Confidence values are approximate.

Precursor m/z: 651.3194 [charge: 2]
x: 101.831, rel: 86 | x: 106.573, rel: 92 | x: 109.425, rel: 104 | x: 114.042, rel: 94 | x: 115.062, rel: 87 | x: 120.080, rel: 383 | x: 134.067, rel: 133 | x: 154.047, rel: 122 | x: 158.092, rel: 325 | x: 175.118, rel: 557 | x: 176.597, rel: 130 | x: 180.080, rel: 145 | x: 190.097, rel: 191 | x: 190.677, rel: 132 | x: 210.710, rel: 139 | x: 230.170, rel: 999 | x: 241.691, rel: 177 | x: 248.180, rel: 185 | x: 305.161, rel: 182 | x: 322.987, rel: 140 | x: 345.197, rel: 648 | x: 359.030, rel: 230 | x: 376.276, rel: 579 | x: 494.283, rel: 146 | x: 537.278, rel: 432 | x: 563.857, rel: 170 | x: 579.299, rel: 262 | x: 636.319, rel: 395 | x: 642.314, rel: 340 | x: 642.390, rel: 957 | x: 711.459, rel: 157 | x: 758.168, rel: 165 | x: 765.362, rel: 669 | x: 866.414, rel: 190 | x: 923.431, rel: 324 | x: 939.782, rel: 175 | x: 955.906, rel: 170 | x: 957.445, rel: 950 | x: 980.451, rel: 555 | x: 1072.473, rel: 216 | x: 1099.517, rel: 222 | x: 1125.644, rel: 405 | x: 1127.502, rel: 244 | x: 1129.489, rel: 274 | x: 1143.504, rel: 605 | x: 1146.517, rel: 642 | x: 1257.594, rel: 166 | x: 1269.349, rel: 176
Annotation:
175.118 y1 +R
537.278 y5
957.445 y9
345.197 b1 +[+229.1629]-D
579.299 b3 +FS
636.319 b4 +G
765.362 b5 +E
866.414 b6 +T
923.431 b7 +G
980.451 b8 +G
158.092 y1-17
305.161 y2-17
642.314 prec-18^2
120.080 imm(F)
230.170 cleaved tag
Call: [+229.1629]-DFSGETGGFR (high)
Modifications: a TMT 6/10/11-plex tag on the N-terminus | Elemental formula: C54[13C]4H85N14[15N]O19 | Calculated mass: 1300.6251 Da | Explained intensity: 48% | Backbone bonds with an ion: 8 of 9 | Neutral mass: 1300.624 Da

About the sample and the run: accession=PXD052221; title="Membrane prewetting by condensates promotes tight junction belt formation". Organism(s): Canis lupus familiaris. The sample: strain: MDCK-II. Enzyme: trypsin. These spectra were measured on Orbitrap Fusion Lumos.